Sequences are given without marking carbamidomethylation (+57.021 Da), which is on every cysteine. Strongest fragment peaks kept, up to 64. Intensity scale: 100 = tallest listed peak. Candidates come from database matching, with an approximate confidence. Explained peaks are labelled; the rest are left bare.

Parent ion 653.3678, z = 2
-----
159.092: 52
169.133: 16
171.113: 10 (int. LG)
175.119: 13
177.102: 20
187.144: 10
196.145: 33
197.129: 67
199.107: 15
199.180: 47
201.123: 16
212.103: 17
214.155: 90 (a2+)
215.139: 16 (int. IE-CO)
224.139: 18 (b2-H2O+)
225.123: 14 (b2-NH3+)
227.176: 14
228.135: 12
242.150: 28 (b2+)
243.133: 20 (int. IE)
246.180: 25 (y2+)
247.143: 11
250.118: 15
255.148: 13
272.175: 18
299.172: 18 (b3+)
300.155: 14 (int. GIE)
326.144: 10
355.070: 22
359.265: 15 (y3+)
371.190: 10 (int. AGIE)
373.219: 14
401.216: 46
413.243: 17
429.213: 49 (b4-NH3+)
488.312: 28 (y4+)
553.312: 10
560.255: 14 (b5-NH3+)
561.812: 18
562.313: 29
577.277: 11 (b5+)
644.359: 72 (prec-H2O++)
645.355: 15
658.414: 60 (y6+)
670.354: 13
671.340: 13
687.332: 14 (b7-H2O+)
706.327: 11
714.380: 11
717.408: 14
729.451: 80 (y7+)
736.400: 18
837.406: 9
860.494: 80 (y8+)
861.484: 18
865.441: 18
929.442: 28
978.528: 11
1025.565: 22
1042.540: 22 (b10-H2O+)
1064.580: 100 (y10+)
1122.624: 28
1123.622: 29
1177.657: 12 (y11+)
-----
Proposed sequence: QLGFMAGIELVK
Assignment confidence: very high, 99%
Mods: none
Molecular formula: C60H100N14O16S
Calculated mass: 1304.7162 Da
Share of listed intensity explained: 50%
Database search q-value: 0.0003
Taxon: Aquifex aeolicus
Measured neutral mass: 1304.721 Da
Order not shown by the fragments: G7-I8, V11-K12

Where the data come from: Sample organism: Aquifex aeolicus. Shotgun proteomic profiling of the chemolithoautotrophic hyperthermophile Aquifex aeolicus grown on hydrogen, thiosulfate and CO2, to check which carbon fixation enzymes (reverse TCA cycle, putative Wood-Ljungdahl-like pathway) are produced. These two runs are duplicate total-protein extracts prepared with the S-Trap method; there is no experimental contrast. Recorded for this sample: strain: VF5; material: cells; medium: SME mineral medium with H2/CO2 and thiosulfate; time: late exponential phase; extract: soluble fraction. Enzyme used for proteolysis: trypsin. Instrument: Q Exactive; fragmentation: HCD.